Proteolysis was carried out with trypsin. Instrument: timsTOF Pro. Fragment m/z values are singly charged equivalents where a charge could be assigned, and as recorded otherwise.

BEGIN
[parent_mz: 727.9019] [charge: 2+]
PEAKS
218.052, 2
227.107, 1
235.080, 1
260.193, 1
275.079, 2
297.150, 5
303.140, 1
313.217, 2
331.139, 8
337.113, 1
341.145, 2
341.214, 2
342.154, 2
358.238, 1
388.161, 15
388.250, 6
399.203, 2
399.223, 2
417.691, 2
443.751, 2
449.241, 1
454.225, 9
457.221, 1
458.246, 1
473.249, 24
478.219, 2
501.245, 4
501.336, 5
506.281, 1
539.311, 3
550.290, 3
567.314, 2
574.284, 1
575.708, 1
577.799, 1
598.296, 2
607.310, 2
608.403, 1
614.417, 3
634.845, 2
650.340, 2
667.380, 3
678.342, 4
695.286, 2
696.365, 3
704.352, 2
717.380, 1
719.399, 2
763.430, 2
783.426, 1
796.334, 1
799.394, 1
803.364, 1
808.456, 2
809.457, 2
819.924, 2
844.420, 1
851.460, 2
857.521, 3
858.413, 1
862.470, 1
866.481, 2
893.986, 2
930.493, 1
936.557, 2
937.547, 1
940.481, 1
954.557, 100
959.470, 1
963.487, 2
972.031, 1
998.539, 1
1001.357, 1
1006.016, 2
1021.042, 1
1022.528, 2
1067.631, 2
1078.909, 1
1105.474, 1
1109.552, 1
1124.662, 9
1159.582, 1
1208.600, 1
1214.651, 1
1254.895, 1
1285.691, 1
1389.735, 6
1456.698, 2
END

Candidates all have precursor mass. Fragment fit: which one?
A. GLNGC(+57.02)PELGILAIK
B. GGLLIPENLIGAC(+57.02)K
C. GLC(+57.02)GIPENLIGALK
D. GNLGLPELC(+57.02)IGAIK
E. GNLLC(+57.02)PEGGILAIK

Answer: C, GLC(+57.02)GIPENLIGALK. Ion matches (b and y): 2 for A, 1 for B, 11 for C, 3 for D and 2 for E.

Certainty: firm
Matched peaks: 954.557 (y9) | 473.249 (a5) | 388.161 (b4) | 1124.662 (y11) | 454.225 (int(IPEN)) | 331.139 (b3) | 388.250 (y4) | 501.336 (y5) | 501.245 (b5) | 614.417 (y6) | 598.296 (b6) | 341.214 (int(NLI)) | 1067.631 (y10) | 936.557 (y9-H2O) | 719.399 (parent-NH3++) | 260.193 (y2) | 303.140 (a3) | 937.547 (y9-NH3)